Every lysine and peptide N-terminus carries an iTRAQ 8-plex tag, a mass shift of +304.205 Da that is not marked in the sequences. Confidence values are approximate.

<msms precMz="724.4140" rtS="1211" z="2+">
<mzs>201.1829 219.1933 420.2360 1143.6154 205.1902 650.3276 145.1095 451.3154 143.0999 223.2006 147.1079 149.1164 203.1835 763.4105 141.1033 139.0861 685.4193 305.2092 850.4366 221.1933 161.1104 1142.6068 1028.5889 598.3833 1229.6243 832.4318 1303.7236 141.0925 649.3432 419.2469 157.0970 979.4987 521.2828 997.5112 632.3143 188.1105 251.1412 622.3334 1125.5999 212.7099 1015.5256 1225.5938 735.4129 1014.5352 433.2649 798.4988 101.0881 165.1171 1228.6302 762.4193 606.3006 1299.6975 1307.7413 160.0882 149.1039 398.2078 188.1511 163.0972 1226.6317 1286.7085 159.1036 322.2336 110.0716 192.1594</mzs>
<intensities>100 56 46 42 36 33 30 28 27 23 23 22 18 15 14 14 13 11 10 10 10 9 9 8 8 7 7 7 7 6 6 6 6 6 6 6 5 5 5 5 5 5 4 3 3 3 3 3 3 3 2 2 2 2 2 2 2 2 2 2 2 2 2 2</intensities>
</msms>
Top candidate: DTELSFK
Match probability: 70%
Alternatives: none
Precursor neutral mass: 1446.813 Da
Marked peaks:
| m/z | ion |
|---|---|
| 305.2092 | whole tag |
| 420.2360 | b1 |
| 451.3154 | y1 |
| 521.2828 | b2 |
| 598.3833 | y2 |
| 622.3334 | a3 |
| 632.3143 | b3-H2O |
| 650.3276 | b3 |
| 685.4193 | y3 |
| 735.4129 | a4 |
| 763.4105 | b4 |
| 798.4988 | y4 |
| 832.4318 | b5-H2O |
| 850.4366 | b5 |
| 979.4987 | b6-H2O |
| 997.5112 | b6 |
| 1028.5889 | y6 |

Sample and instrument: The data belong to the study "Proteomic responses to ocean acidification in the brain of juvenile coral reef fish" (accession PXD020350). The sample was sourced from Acanthochromis polyacanthus. Recorded for this sample: material: whole brain; time: juvenile, 5 weeks old; extract: protein, tryptic peptides, SCX fractionated; mixed channels: control and elevated CO2 (short-term, long-term, inter-generational) for sensitive and tolerant parental phenotypes. enzyme=trypsin. Data acquired on Q Exactive HF.